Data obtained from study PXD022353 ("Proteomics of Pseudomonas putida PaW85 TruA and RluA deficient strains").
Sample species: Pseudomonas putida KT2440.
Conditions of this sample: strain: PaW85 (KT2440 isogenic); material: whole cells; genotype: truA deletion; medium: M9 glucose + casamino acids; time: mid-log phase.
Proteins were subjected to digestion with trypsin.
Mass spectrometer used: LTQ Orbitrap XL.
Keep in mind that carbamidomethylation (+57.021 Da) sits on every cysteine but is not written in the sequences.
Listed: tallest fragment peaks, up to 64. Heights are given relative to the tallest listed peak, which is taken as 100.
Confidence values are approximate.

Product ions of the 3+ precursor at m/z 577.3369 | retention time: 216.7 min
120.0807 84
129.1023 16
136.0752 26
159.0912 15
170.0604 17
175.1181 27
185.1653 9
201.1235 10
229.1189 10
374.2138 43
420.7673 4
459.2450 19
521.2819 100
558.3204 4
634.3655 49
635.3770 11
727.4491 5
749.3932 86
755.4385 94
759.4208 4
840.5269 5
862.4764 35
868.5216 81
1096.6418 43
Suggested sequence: VLDRTGLILDIFAQR (confidence 0.70); VIDRTGLILDIFAQR (confidence 0.30)
I/L variants: identical fragment masses.
Peak labels, taking the likeliest candidate: imm. F 120.08, y1 175.12, a2 185.17, int. LD-CO 201.12, int. LD 229.12, y3 374.21, y4 521.28, y5 634.37, a7 727.45, y6 749.39, b7 755.44, y13^2 759.42, a8 840.53, y7 862.48, b8 868.52, b10 1096.64